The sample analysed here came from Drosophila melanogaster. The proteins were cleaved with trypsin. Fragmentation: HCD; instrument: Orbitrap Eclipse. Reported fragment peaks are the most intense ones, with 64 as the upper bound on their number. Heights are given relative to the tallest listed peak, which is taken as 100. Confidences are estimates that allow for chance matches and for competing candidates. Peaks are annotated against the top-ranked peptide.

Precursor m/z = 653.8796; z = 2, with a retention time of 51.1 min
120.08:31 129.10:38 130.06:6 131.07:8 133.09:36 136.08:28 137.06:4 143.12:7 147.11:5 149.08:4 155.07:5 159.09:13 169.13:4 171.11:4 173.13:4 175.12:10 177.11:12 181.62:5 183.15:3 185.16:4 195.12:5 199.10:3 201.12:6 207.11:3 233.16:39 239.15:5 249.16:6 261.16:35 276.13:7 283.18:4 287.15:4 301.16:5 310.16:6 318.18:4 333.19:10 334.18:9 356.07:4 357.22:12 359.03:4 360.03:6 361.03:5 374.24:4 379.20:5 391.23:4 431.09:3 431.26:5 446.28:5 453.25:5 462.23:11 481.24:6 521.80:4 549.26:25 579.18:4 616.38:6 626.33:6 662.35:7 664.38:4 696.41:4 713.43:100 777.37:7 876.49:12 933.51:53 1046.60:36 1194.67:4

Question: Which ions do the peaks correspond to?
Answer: 120.08 immonium F, 136.08 immonium Y, 143.12 int. IG-CO, 171.11 int. IG, 173.13 int. IS-CO, 175.12 y1, 201.12 int. IS, 233.16 a2, 261.16 b2, 318.18 int. FIG, 334.18 int. IGY, 357.22 y7(2+), 374.24 b3, 431.26 b4, 481.24 int. FIGY, 616.38 y6, 696.41 y7-NH3, 713.43 y7, 876.49 y8, 933.51 y9, 1046.60 y10

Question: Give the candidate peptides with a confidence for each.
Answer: LFIGYPGISAIR
P(correct): 0.99

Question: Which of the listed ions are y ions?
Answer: y1, y6, y7, y8, y9 and y10.